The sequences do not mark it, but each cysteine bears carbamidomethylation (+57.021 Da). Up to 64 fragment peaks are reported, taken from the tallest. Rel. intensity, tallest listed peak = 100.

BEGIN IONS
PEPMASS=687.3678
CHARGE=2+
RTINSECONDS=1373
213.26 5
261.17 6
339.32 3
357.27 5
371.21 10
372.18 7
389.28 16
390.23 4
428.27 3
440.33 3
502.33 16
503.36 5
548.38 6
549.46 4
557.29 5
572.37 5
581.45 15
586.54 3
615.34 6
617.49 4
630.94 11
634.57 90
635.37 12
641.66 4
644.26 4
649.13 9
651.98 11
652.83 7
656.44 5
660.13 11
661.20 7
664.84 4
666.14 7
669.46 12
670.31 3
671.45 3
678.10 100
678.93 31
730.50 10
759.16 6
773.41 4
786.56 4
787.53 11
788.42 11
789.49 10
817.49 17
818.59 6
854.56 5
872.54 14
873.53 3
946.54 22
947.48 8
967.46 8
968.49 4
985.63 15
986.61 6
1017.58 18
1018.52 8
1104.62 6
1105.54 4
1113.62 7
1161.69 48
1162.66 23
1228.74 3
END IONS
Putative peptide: IVGSAESDIIQNK
Match probability: 0.99
Elemental formula: C58H100N16O22
Source protein: Transcription elongation factor GreA (greA, A0AAC9QTA2)
Species: Eubacterium limosum
Observed mass: 1372.721 Da
Order taken from the database: N12-K13
Matched peaks:
b2	213.26
y2	261.17
b4-H2O	339.32
b4	357.27
y3-H2O	371.21
y3	389.28
y3 13C	390.23
b5	428.27
y4	502.33
y4 13C	503.36
b6	557.29
y11 2+	581.45
y5	615.34
y12 2+	630.94
b7	644.26
p-H2O 2+	678.10
y6	730.50
y7	817.49
y7 13C	818.59
b9-H2O	854.56
b9	872.54
b9 13C	873.53
y8	946.54
y8 13C	947.48
b10	985.63
b10 13C	986.61
y9	1017.58
y9 13C	1018.52
y10	1104.62
y10 13C	1105.54
b11	1113.62
y11	1161.69
y11 13C	1162.66

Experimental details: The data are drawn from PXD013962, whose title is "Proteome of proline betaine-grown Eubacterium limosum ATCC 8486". The sample originates from Eubacterium limosum. Sample conditions: strain: ATCC 8486; material: cells; medium: defined medium with 50 mM proline betaine; treatment: growth substrate proline betaine. Digested with trypsin. The mass spectrometer used for acquisition was Orbitrap Fusion. Low-resolution MS/MS; allow 0.5 m/z on fragment masses.